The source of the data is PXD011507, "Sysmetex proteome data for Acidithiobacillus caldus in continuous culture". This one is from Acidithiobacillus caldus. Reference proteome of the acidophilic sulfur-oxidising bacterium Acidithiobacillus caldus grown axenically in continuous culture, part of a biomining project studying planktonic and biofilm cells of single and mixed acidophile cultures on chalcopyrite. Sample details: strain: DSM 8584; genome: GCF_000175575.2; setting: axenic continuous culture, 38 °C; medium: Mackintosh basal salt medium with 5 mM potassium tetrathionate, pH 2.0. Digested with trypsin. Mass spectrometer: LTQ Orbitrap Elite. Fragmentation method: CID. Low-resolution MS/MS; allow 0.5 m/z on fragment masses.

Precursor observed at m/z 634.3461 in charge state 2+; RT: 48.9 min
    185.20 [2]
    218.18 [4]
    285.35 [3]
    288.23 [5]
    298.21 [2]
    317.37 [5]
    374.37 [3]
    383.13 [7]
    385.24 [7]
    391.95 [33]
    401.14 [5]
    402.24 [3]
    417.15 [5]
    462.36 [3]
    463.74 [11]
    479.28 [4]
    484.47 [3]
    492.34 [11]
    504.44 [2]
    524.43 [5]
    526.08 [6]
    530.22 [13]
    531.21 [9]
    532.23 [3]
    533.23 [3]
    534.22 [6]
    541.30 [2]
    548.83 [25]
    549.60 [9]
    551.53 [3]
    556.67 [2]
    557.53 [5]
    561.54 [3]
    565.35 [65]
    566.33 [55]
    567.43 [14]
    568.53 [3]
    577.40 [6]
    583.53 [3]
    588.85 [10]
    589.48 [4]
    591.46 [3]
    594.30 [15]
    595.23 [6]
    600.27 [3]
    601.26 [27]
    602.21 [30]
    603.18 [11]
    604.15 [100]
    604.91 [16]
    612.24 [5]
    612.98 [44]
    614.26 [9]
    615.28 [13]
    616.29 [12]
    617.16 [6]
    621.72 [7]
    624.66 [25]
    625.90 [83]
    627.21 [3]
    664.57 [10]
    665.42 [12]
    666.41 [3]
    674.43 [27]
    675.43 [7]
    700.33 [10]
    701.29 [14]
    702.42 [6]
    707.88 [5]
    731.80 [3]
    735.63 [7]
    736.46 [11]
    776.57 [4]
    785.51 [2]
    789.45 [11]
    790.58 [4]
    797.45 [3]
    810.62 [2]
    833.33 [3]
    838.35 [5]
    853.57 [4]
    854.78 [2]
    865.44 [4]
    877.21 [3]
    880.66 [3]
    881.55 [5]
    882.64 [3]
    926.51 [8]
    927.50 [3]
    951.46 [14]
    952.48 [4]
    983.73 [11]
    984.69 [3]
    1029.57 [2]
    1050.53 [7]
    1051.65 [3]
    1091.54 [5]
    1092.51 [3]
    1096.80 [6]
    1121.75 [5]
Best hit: [+43.0058]-QLGHDPFIVAK
Estimated confidence: 90%
Modified residues: carbamylation on the N-terminus
Formula: C58H90N16O16
Mass error: +4.4 ppm
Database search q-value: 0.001
Order not fixed by the main ion series: A10-K11
Peak identities: y2 = 218.18 | y3 = 317.37 | y5 = 577.40 | y6 = 674.43 | y7 = 789.45 | y8 = 926.51 | y8++ = 463.74 | y9 = 983.73 | y9++ = 492.34 | y10++ = 548.83 | b4 = 479.28 | b5 = 594.30 | b7 = 838.35 | b8 = 951.46 | b9 = 1050.53 | b5 13C = 595.23 | y6 13C = 675.43 | y7 13C = 790.58 | y8 13C = 927.50 | b8 13C = 952.48 | y9 13C = 984.69 | b9 13C = 1051.65